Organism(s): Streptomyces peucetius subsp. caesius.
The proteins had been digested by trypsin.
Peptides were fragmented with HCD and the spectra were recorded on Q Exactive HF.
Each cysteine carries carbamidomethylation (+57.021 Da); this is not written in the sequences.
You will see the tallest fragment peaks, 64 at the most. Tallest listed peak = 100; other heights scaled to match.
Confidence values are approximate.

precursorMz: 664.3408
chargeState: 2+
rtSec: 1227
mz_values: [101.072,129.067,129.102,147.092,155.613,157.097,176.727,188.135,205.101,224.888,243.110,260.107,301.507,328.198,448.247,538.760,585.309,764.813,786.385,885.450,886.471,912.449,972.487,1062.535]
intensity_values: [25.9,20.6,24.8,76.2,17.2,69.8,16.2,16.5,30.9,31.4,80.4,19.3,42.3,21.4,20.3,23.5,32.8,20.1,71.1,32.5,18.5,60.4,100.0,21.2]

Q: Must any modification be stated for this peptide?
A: No reportable modification.

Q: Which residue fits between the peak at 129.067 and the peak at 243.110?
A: Observed difference: 114.043. Matching residue: asparagine (N). Residue mass: 114.043.

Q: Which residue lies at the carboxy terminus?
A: That is arginine (R).

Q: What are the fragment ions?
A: y9 at 972.487, b3 at 243.110, y7 at 786.385, y5 at 585.309, y8 at 885.450, a2 at 101.072, b2 at 129.067, y4 at 448.247

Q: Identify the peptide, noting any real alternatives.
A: AGNLSVNSHSSVR (prob. 0.99)

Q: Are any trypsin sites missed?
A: Zero.

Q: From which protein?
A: Aldehyde dehydrogenase family protein (OGH68_06725, A0ABY6I5C3), residues 406 to 418.

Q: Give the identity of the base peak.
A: At m/z 972.487 the ion is y9, which denotes the last 9 residues (SVNSHSSVR), charge 1+.

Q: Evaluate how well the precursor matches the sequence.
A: m/z (calc) = 664.3393; error = +2.3 ppm.